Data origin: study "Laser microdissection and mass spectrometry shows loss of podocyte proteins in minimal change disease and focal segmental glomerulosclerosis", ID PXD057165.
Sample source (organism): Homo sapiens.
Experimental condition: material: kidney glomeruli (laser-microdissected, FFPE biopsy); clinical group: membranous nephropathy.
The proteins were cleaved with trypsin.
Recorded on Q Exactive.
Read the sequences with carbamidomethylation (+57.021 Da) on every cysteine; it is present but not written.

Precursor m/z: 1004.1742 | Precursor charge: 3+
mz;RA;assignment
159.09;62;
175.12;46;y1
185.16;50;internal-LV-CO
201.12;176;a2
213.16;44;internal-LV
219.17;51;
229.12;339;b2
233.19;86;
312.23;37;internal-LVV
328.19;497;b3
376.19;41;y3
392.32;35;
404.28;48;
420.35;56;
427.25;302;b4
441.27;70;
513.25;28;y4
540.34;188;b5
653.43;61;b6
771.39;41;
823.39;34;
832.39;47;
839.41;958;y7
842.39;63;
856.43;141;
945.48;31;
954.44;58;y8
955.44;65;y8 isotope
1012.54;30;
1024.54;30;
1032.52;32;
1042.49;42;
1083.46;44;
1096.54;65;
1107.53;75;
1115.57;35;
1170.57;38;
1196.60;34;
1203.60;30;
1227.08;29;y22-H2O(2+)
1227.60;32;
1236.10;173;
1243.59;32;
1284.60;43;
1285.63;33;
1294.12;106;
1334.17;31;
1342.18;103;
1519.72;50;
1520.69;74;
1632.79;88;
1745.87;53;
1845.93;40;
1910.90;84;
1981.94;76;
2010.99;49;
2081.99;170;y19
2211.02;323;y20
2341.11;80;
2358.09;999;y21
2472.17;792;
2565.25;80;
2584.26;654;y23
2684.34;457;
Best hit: DLVVLLFETALLSSGFSLEDPQTHSNR with a sodium ion in place of a proton (+21.982 Da) (unlocalised)
Confidence in the match: high
Precursor neutral mass: 3009.501 Da